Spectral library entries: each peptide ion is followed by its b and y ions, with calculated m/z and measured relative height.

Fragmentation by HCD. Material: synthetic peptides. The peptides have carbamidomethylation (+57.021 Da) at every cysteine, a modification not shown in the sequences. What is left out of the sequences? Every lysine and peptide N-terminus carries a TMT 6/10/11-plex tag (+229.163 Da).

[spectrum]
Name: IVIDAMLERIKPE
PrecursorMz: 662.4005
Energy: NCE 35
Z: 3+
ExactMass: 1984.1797
MZ  norm. int.  ion
658.38  100  y9++
670.43  57  b4
821.97  29  y12++
741.47  26  b5
343.25  23  b1
436.28  22  y5++
245.11  18  y2
872.51  18  b6
772.44  15  y11++
442.32  14  b2
635.87  12  b9++
602.37  11  y3
715.46  10  y4
148.06  9  y1
555.41  7  b3
1114.64  7  b8
871.56  5  y5

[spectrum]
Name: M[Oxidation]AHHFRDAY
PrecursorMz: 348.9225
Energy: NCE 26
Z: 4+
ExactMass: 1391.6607
MZ  norm. int.  ion
380.86  100  b7+++
404.54  13  b8+++
182.08  7  y1
585.30  7  b3
448.24  3  b2
293.15  2  b3++
342.51  2  b6+++
361.68  2  b4++
377.21  2  b1
570.78  2  b7++
671.31  2  y5
808.37  1  y6

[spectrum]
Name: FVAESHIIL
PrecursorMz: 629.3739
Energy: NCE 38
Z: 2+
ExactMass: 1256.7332
MZ  norm. int.  ion
763.42  100  b5
450.74  79  b6++
676.39  37  b4
547.34  11  b3
476.31  10  b2
900.48  10  b6
507.28  9  b7++
377.24  7  b1
245.19  3  y2
563.83  1  b8++

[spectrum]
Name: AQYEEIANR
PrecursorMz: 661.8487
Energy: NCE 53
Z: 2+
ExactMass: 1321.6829
MZ  norm. int.  ion
429.27  100  b2
301.21  76  b1
175.12  70  y1
592.33  33  b3
721.37  29  b4
289.16  10  y2
360.20  10  y3
473.28  10  y4
850.41  9  b5
602.33  3  y5
731.37  1  y6

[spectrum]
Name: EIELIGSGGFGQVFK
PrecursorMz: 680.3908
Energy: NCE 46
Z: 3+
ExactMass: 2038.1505
MZ  norm. int.  ion
601.34  100  b3
714.42  79  b4
523.34  64  y2
376.28  43  y1
359.21  27  b1
622.41  23  y3
472.30  20  b2
827.51  19  b5
884.53  9  b6
1085.60  9  b9
807.49  8  y5
1028.58  5  b8
971.56  4  b7
750.47  3  y4
506.29  2  y7++
578.32  1  y9++

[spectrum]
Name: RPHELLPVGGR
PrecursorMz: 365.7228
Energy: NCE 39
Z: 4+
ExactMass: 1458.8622
MZ  norm. int.  ion
375.22  100  b4++
431.76  71  b5++
289.16  55  y3
488.30  30  b6++
388.23  22  y4
175.12  21  y1
310.70  20  b3++
485.28  14  y5
243.15  5  y5++
749.43  5  b4
862.51  3  b5
232.14  2  y2
386.27  2  b1
410.25  2  b9+++
250.48  1  b4+++
483.32  1  b2
620.38  1  b3

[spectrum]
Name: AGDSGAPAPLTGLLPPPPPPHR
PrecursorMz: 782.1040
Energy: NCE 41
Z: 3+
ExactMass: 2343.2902
MZ  norm. int.  ion
856.44  100  b8
688.35  93  b6
894.49  76  y8
700.39  56  y6
603.34  40  y5
473.26  25  b3
350.70  24  y6++
797.44  24  y7
506.28  22  y4
617.31  22  b5
302.17  18  y5++
399.22  16  y7++
175.12  14  y1
785.40  13  b7
409.23  9  y3
1224.64  8  b12
253.65  7  y4++
447.75  6  y8++
560.29  6  b4
301.21  4  b1
1007.58  4  y9
1066.57  4  b10
1337.73  3  b13
358.23  2  b2
1177.68  2  y11

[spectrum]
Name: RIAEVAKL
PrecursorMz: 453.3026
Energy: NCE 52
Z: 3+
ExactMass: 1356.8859
MZ  norm. int.  ion
386.27  100  b1
350.22  95  b4++
193.64  83  b1++
699.44  66  b4
489.36  38  y2
560.40  30  y3
570.39  26  b3
285.70  22  b3++
132.10  12  y1
499.36  12  b2
798.50  11  b5
399.76  10  b5++
869.54  6  b6
659.47  4  y4
435.27  3  b6++
859.55  3  y6
788.51  2  y5